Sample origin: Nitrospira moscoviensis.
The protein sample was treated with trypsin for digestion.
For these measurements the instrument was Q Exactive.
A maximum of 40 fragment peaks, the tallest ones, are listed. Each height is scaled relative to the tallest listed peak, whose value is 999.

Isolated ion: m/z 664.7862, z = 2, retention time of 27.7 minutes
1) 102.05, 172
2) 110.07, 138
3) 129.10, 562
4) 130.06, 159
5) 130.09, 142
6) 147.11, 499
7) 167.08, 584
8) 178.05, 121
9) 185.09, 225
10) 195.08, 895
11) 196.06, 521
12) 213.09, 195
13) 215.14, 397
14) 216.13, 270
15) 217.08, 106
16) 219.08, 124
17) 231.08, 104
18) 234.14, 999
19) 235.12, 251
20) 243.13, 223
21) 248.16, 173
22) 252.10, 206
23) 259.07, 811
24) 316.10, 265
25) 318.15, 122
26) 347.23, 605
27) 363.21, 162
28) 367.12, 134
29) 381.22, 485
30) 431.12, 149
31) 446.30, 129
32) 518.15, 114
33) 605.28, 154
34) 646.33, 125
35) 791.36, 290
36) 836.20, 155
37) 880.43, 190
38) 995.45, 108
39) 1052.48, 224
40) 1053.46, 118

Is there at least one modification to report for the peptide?
Yes, the following: oxidation on M2.

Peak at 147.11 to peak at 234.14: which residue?
Peak-to-peak difference 87.03; matches serine (S), residue mass 87.03.

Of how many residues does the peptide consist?
It contains 12 residues.

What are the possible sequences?
- EM(ox)GDSESMVISK (0.99)

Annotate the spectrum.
{"102.05": "a1", "129.10": "y1-H2O", "130.09": "y1-NH3", "147.11": "y1", "213.09": "b2-CH4SO", "216.13": "y2-H2O", "217.08": "SE internal", "219.08": "SM internal", "234.14": "y2", "259.07": "b2-H2O", "316.10": "b3-H2O", "318.15": "SMV internal", "347.23": "y3", "431.12": "b4-H2O", "446.30": "y4", "518.15": "b5-H2O", "880.43": "y8", "995.45": "y9", "1052.48": "y10"}

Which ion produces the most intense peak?
Peak at m/z 234.14, assigned y2: the last 2 residues (SK), charge 1+.

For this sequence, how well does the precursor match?
Calc. m/z 664.7891, error -4.3 ppm.